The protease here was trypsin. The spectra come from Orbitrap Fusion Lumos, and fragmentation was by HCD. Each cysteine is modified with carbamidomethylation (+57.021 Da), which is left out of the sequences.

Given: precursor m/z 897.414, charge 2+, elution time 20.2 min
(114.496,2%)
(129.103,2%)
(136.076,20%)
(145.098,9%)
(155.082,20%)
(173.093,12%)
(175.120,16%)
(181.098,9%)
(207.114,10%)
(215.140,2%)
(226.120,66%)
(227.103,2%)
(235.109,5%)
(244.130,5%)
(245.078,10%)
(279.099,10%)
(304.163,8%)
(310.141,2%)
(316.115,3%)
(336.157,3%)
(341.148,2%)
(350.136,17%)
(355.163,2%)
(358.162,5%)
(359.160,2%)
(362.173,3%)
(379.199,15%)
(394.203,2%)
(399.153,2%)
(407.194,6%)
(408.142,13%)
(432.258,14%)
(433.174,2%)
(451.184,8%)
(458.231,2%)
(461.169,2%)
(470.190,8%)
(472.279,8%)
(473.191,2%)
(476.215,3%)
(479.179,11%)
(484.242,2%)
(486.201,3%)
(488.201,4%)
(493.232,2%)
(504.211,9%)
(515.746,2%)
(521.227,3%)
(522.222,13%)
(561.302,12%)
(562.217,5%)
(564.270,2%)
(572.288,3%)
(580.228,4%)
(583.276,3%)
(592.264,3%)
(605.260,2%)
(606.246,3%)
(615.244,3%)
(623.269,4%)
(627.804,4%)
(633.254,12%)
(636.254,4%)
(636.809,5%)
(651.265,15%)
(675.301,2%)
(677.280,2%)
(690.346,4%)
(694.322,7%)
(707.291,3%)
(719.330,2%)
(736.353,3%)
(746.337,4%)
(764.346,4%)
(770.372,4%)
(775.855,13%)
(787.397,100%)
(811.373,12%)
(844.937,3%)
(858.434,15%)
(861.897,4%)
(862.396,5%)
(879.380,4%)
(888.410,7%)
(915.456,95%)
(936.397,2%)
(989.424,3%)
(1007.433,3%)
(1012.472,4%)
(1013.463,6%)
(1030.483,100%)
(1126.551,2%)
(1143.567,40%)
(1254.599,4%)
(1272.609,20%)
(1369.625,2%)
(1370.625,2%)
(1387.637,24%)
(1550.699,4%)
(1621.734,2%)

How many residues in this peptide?
It contains 16 residues.

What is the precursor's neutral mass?
The m/z less the proton mass (1.00728), all multiplied by 2, is 1792.813 Da.

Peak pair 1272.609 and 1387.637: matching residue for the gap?
The difference is 115.028, which corresponds to aspartate (D), residue mass 115.027.

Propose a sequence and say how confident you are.
ATAYDEIDGAPEEKER 0.99

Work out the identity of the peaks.
136.076 imm. Y
145.098 a2
155.082 b2-H2O
173.093 b2
175.120 y1
207.114 int(AY-CO)
226.120 b3-H2O
227.103 int(PE)
235.109 int(AY)
244.130 b3
245.078 int(DE)
279.099 int(YD)
304.163 y2
336.157 int(TAY)
341.148 int(DGAP)
350.136 int(AYD)
355.163 int(GAPE)
358.162 int(DEI)
379.199 a4
407.194 b4
408.142 int(YDE)
432.258 y3
451.184 int(TAYD)
458.231 y8++
473.191 int(DEID)
479.179 int(AYDE)
484.242 int(PEEK)
504.211 b5-H2O
515.746 y9++
521.227 int(YDEI)
522.222 b5
561.302 y4
572.288 y10++
623.269 a6
627.804 y11-H2O++
633.254 b6-H2O
636.809 y11++
651.265 b6
690.346 y5
694.322 y12++
736.353 a7
746.337 b7-H2O
764.346 b7
770.372 y6-NH3
775.855 y13++
787.397 y6
811.373 y14++
858.434 y7
861.897 y15++
862.396 y15++ iso1
879.380 b8
888.410 prec-H2O++
915.456 y8
936.397 b9
989.424 b10-H2O
1007.433 b10
1012.472 y9-H2O
1013.463 y9-NH3
1030.483 y9
1126.551 y10-NH3
1143.567 y10
1254.599 y11-H2O
1272.609 y11
1369.625 y12-H2O
1370.625 y12-H2O iso1
1387.637 y12
1550.699 y13
1621.734 y14

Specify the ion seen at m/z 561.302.
The peak at m/z 561.302 is assigned to y4, which represents the last 4 residues (EKER), charge 1+.

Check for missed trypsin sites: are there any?
The chain stayed uncut after K14, which makes 1.

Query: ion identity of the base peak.
The m/z 1030.483 peak is y9, meaning the last 9 residues (DGAPEEKER), charge 1+.

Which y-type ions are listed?
y1, y2, y3, y4, y5, y6, y7, y8, y9, y10, y11, y12, y13, y14 and y15.